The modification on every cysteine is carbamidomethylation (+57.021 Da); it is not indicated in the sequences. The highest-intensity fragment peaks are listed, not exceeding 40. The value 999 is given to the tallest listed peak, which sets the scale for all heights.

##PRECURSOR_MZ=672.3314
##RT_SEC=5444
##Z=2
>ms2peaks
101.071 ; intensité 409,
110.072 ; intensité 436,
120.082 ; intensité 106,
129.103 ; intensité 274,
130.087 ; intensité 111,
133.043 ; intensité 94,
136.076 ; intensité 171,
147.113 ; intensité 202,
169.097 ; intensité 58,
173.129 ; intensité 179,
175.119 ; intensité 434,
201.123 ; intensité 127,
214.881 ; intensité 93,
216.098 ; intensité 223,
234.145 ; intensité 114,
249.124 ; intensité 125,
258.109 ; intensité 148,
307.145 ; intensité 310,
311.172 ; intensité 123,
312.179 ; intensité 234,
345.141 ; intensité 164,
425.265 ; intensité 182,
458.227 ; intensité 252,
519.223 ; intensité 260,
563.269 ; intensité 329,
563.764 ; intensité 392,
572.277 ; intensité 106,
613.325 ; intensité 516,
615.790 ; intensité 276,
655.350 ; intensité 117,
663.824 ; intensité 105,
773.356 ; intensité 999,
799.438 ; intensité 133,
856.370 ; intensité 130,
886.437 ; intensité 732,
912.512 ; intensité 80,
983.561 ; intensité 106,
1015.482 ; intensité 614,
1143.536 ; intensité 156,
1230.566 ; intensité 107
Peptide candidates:
  LSQELCGMLHR	0.99
Molecular formula: C55H94N18O17S2
Monoisotopic mass: 1342.6486 Da
Explained intensity: 75%
Bond coverage: 9 of 10
Neutral mass: 1342.648 Da
Residues the ladder does not order: G7-M8
Peak annotations: 175.119: y1, 312.179: y2, 425.265: y3, 613.325: y5, 773.356: y6, 886.437: y7, 1015.482: y8, 1143.536: y9, 572.277: y9²⁺, 1230.566: y10, 615.790: y10²⁺, 201.123: b2, 458.227: b4, 563.269: y9-H2O²⁺, 563.764: y9-NH3²⁺, 311.172: b3-H2O, 173.129: a2, 663.824: precursor-NH3²⁺, 216.098: SQ internal, 258.109: QE internal, 345.141: SQE internal, 101.071: Imm-Q, 110.072: Imm-H, 133.043: Imm-C(cam)

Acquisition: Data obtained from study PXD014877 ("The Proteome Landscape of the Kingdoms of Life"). Recorded for this sample: organism: Gallus gallus; fraction: high-pH fraction 7. Protein digestion was performed with trypsin. Setup: Q Exactive, HCD.